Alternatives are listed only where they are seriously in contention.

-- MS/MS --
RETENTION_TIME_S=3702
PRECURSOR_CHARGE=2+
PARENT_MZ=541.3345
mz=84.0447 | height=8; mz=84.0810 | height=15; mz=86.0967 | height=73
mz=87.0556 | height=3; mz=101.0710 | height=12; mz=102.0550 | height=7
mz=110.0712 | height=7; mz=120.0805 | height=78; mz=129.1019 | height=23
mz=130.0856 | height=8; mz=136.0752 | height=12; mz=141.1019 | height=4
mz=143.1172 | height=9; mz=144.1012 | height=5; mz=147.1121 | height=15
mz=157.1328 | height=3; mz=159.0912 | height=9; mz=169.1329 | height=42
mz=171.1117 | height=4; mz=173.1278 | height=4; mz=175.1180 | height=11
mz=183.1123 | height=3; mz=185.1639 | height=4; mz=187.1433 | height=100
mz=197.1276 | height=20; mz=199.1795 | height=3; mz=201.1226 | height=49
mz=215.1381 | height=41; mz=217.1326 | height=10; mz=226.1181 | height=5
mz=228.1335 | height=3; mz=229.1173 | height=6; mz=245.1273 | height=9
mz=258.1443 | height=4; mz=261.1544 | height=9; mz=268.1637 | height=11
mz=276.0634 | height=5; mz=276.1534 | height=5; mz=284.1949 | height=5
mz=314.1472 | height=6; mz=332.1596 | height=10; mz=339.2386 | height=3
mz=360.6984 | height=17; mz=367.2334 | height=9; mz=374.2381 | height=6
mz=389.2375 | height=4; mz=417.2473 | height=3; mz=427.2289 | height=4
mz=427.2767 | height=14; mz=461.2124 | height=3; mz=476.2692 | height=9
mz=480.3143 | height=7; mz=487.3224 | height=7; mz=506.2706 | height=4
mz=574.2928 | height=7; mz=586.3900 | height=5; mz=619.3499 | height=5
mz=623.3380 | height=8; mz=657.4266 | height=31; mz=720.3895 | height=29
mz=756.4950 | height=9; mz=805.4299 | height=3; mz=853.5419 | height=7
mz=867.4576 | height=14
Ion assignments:
147.1121 → y1 +K
261.1544 → y2 +N
374.2381 → y3 +L
487.3224 → y4 +L
586.3900 → y5 +V
657.4266 → y6 +A
756.4950 → y7 +V
853.5419 → y8 +P
427.2767 → y8 2+
229.1173 → b2 +DI
129.1019 → y1-H2O
130.0856 → y1-NH3
201.1226 → a2
268.1637 → PVA internal
284.1949 → AVL internal
367.2334 → PVAV internal
480.3143 → PVAVL internal
84.0810 → immonium K-NH3
86.0967 → immonium L/I
87.0556 → immonium N
Rank 1: DIPVAVLLNK
Confidence: very strong, 99%
PTMs: none
Chemical formula: C50H88N12O14
Mass error: +0.1 ppm
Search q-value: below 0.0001
From protein: Uncharacterized protein (PTTT1_LOCUS23732, A0A8J9S5J5)
Protein positions: 109-118
Taxon: Phaeodactylum tricornutum
Likely co-fragmented peptide: TLFPFSIEK (2+, m/z 541.30): b2 215.1381, y2 276.1534, y3 389.2375, y4 476.2692, y5 623.3380, y6 720.3895, y7 867.4576

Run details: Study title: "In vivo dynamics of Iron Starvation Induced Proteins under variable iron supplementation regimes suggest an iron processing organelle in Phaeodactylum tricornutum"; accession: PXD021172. Species sampled: Phaeodactylum tricornutum. Sample conditions: material: cells. Digestion enzyme: trypsin. Data were collected on Q Exactive Plus.